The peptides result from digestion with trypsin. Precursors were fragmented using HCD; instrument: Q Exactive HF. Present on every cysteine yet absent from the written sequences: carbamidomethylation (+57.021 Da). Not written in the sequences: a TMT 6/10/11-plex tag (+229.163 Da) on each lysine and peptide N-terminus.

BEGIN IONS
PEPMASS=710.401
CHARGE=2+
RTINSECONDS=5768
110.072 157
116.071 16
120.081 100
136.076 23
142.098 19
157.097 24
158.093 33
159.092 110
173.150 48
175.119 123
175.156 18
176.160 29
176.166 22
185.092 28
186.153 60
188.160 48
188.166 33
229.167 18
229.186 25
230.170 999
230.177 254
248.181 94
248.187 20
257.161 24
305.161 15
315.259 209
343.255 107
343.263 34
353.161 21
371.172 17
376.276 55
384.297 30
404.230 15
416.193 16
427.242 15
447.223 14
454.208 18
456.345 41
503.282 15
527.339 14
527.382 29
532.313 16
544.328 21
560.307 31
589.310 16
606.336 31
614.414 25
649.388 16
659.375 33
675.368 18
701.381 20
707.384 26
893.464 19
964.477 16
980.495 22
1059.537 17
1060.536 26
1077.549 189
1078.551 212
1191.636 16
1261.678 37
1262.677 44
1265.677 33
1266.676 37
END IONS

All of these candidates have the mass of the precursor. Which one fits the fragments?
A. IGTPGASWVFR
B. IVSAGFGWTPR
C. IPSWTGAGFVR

IPSWTGAGFVR, choice C.

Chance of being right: 99%
Peaks accounted for: y1 175.12, y6 606.34, y7 707.38, y8 893.46, y9 980.50, y10 1077.55, b1 343.26, b3 527.34, y1-NH3 158.09, y2-NH3 257.16, y3-NH3 404.23, y6-NH3 589.31, y10-H2O 1059.54, a1 315.26, internal PSW-H2O 353.16, internal PSW 371.17, internal WTGA 416.19, F immonium 120.08, W immonium 159.09, whole tag 230.17, y10 isotope 1078.55